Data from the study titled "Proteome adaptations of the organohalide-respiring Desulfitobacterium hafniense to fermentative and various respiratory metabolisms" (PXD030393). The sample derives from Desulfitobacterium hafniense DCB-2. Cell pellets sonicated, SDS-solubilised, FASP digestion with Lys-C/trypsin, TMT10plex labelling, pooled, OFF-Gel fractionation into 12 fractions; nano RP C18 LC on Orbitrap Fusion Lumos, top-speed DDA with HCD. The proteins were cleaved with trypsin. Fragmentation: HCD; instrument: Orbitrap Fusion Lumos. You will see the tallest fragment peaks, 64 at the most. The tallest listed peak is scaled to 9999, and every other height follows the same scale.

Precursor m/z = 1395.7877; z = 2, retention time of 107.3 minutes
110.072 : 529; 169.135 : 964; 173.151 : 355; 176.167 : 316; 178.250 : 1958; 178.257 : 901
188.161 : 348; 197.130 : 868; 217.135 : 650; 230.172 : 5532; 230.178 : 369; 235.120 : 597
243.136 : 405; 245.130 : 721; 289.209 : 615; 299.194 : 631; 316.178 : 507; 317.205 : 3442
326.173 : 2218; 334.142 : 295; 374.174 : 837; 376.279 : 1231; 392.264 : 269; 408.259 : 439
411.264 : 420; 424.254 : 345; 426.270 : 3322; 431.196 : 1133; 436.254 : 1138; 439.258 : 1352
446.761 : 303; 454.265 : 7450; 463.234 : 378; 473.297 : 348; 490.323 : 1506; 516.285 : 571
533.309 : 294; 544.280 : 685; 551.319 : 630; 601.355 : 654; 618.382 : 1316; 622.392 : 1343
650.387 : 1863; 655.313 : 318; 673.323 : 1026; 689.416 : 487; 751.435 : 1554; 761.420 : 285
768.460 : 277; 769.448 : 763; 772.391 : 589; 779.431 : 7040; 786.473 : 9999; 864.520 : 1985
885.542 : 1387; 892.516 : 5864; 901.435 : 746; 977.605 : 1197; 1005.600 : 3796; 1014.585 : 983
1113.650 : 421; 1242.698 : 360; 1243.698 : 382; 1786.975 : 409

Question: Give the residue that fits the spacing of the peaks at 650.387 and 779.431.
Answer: The step is 129.044; glutamate (E) has residue mass 129.043 and matches it.

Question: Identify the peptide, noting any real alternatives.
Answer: [TMT6plex]-SHPVELIPFEGIEVEVPAQNK[TMT6plex]
Est. probability: 99%
Close rivals: n/a

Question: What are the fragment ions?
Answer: {"imm H": 110.072, "internal PV-28": 169.135, "internal PV": 197.130, "internal PF-28": 217.135, "cleaved tag": 230.172, "internal HP": 235.120, "internal EL": 243.136, "internal PF": 245.130, "a(1)": 289.209, "b(1)": 317.205, "internal PVE": 326.173, "internal FEG": 334.142, "internal PFE": 374.174, "y(1)": 376.279, "a(2)": 426.270, "internal PFEG": 431.196, "b(2)-18": 436.254, "internal PVEL": 439.258, "b(2)": 454.265, "internal HPVE": 463.234, "y(2)-17": 473.297, "y(2)": 490.323, "b(3)-18": 533.309, "internal PFEGI": 544.280, "b(3)": 551.319, "y(3)-17": 601.355, "y(3)": 618.382, "a(4)": 622.392, "b(4)": 650.387, "internal PFEGIE": 673.323, "y(4)": 689.416, "a(5)": 751.435, "b(5)-18": 761.420, "y(5)-17": 769.448, "b(5)": 779.431, "y(5)": 786.473, "a(6)": 864.520, "y(6)": 885.542, "b(6)": 892.516, "a(7)": 977.605, "b(7)": 1005.600, "y(7)": 1014.585, "y(8)": 1113.650, "y(9)": 1242.698, "y(9) M+1": 1243.698}

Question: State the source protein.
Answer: Large ribosomal subunit protein uL6 (rplF, B8G1Y1), residues 110 to 130.